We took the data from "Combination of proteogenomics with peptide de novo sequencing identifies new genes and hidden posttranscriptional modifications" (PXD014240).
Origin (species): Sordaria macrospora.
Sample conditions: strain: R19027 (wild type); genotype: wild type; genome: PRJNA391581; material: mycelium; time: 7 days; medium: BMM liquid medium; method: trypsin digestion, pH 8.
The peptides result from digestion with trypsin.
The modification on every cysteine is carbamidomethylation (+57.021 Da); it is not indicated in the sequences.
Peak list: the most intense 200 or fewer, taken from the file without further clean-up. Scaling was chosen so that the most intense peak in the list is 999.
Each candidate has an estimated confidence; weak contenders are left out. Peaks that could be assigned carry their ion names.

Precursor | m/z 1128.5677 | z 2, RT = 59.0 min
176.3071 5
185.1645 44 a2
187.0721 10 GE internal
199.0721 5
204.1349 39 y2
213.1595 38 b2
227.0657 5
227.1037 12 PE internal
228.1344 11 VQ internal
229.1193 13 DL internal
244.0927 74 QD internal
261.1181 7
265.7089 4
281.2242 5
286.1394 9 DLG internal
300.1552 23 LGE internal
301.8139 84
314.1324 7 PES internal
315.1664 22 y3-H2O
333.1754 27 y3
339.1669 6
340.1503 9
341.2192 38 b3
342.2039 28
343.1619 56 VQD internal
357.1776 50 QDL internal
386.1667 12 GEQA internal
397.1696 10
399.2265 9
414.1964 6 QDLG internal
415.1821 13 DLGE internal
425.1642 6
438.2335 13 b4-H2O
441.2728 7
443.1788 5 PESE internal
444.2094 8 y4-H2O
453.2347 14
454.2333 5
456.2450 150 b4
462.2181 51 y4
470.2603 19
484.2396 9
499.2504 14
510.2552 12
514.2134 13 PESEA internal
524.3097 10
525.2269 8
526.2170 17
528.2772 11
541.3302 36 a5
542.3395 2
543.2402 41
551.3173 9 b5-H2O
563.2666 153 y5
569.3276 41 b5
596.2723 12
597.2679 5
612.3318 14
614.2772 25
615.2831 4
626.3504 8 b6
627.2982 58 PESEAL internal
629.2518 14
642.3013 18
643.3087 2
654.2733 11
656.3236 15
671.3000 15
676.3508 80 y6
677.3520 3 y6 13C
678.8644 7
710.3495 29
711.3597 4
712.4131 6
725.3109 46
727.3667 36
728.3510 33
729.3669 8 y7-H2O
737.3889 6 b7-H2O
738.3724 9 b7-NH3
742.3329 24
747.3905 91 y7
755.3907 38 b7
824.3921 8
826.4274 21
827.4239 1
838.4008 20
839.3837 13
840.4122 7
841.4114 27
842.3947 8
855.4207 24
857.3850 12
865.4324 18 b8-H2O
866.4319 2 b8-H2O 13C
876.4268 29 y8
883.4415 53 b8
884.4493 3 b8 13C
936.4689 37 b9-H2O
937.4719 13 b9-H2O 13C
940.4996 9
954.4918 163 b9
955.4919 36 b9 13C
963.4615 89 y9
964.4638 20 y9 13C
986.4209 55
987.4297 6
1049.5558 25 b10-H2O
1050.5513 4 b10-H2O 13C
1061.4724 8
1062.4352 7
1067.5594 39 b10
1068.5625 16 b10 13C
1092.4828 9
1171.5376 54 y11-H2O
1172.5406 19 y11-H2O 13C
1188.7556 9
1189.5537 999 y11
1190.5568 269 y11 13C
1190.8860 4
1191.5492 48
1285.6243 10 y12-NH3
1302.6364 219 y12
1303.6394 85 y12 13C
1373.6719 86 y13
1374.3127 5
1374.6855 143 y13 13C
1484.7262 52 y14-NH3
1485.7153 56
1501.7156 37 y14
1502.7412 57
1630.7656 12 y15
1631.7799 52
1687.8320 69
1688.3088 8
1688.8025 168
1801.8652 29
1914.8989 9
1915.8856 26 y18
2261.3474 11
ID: IVQDLGEQALPESEALTEEGK
Reliability: almost certain
Other contenders: none found
Mods: none | Formula: C96H158N24O38 | Precursor mass error: +1.8 ppm | Explained intensity: 73% | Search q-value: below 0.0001 | Neutral mass: 2255.121 Da | Residues whose order the peaks leave open: I1-V2, P11-E12, G20-K21